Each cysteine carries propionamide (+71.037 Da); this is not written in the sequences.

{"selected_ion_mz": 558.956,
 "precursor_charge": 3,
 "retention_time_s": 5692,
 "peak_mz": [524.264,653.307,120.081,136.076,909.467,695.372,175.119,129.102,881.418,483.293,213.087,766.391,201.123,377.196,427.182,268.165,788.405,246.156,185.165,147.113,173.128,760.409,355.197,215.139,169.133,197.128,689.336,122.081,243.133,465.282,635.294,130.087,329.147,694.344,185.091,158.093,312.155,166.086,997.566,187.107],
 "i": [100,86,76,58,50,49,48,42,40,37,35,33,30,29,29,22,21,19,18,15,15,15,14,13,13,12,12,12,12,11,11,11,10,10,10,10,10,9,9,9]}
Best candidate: KSPVAPDVDLEFMAR
P(correct): 0.99
Formula: C74H119N19O23S
Matched intensity: 72%
Identified fragments: imm F (120.081); y1-NH3 (158.093); int. PV-CO (169.133); y1 (175.119); int. SP (185.091); int. PV (197.128); int. PD (213.087); int. LE-CO (215.139); int. LE (243.133); y2 (246.156); int. PVA (268.165); int. PDV (312.155); int. SPVA (355.197); y3 (377.196); int. PDVD (427.182); b5-H2O (465.282); b5 (483.293); y4 (524.264); y5-H2O (635.294); y5 (653.307); b7 (695.372); y6 (766.391); y7 (881.418); b9 (909.467)

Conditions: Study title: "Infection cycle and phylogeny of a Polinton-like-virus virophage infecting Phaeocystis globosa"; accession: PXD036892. The study isolates and characterises a virophage (PgVV-14T) that co-infects the alga Phaeocystis globosa together with the giant virus PgV-14T. Proteomics was done on purified viral particles, a virophage-only lysate, and infected versus control cells at early, middle and late infection (4, 6 and 8 h). Sample details: method: Q Exactive HF. Digestion: trypsin. Precursor fragmentation: HCD.